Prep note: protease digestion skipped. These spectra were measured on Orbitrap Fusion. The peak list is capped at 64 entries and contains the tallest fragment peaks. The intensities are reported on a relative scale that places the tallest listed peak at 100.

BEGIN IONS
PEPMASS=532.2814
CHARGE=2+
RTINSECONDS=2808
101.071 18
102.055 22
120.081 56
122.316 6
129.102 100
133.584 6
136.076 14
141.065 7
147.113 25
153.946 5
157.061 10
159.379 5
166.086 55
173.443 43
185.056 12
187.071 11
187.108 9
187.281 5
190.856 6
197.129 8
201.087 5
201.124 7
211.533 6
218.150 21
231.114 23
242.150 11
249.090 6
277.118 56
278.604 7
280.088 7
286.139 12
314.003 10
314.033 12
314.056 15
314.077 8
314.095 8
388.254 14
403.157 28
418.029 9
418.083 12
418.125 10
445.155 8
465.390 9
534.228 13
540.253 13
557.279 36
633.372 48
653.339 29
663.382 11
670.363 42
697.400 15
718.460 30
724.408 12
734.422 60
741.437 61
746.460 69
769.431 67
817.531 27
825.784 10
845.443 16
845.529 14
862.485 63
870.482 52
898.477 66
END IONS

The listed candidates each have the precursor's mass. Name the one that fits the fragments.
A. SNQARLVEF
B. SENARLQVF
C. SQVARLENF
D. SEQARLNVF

A = SNQARLVEF.

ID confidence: secure
Marked peaks:
  769.431 b7
  898.477 b8
  862.485 y7
  741.437 a7
  734.422 y6
  277.118 y2-H2O
  120.081 Imm-F
  166.086 y1
  870.482 a8
  670.363 b6
  557.279 b5
  653.339 b6-NH3
  102.055 Imm-E
  101.071 Imm-Q
  845.443 y7-NH3
  540.253 b5-NH3
  185.056 b2-NH3
  663.382 y5